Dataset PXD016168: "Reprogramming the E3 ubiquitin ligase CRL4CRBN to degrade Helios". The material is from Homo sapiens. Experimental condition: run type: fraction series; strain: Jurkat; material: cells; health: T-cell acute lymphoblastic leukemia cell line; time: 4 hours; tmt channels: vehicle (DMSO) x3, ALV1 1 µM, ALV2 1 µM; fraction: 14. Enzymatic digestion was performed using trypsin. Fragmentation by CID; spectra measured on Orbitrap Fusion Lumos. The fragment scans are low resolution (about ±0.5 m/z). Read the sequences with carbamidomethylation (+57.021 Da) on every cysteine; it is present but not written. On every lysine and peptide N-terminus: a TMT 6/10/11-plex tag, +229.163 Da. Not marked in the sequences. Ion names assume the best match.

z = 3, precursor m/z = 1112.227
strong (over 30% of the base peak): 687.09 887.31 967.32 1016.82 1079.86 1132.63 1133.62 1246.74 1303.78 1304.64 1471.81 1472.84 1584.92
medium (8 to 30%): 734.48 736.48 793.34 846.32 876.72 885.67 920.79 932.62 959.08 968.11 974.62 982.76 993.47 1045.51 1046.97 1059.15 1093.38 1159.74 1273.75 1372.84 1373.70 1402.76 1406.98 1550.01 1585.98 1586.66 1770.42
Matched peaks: y5+ (734.48), y7+ +GE (920.79), y9+ +PD (1132.63), y10+ +N (1246.74), y11+ +G (1303.78), y12+ +V (1402.76), y16++ (932.62), b6+ (974.62), b7+ +A (1045.51), b8+ +N (1159.74), b9+ +N (1273.75), b10+ +V (1372.84), b10++ (687.09), b11+ +V (1471.81), b11++ (736.48), b12+ +L (1584.92), b14++ +GQ (885.67), b15++ +Y (967.32), b16++ +V (1016.82), b18-H2O++ (1093.38), y9+ 13C (1133.62), y11+ 13C (1304.64), b10+ 13C (1373.70), b12+ 13C (1585.98)
Match: CIS(+27.99)EVQANNVVLGQYVGNPDGEGEATK, 85%
Modified residues: formylation on S3 | Intensity explained: 72% | Cleavages seen: 14 of 26 | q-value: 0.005 | Protein: Glucose-6-phosphate 1-dehydrogenase (G6PD, P11413) | Protein positions: 294-320